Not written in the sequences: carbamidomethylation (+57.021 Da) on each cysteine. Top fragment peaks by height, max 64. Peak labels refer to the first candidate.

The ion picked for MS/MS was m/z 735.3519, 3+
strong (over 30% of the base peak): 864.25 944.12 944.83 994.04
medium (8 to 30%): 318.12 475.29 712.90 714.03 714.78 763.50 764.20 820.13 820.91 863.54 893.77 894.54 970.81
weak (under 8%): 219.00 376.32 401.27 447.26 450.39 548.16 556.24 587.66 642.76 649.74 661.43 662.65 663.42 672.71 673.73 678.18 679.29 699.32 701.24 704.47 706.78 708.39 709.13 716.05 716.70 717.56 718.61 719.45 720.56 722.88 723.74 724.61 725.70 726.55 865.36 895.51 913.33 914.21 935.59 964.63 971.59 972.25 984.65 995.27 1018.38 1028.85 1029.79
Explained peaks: 763.50 y12²⁺, 820.13 y13²⁺ +I, 893.77 y14²⁺ +F, 944.12 y15²⁺ +T, 219.00 b2 +M[Oxidation]A, 318.12 b3 +V, 679.29 b6 +TFI, 964.63 b9 +GNN, 864.25 b15²⁺, 401.27 b4-H2O
Candidates: {"M[Oxidation]AVTFIGNNTCIQEMFRR": "90%"}
Modified residues: oxidation on M1 | Calculated monoisotopic mass: 2203.0336 Da | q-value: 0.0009 | Protein's organism: Trypanosoma brucei | Precursor neutral mass: 2203.034 Da | Order not shown by the fragments: M1-A2, G7-N9, T10-M15, F16-R18

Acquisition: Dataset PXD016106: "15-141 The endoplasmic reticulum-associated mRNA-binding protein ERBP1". The sample derives from Trypanosoma brucei. Sample conditions: material: bloodstream-form cells, affinity-purified protein complexes; extract: tandem affinity purification eluate. Protease for the digest: trypsin. Fragmentation by CID; spectra measured on LTQ Orbitrap. Fragment tolerance: 0.5 m/z.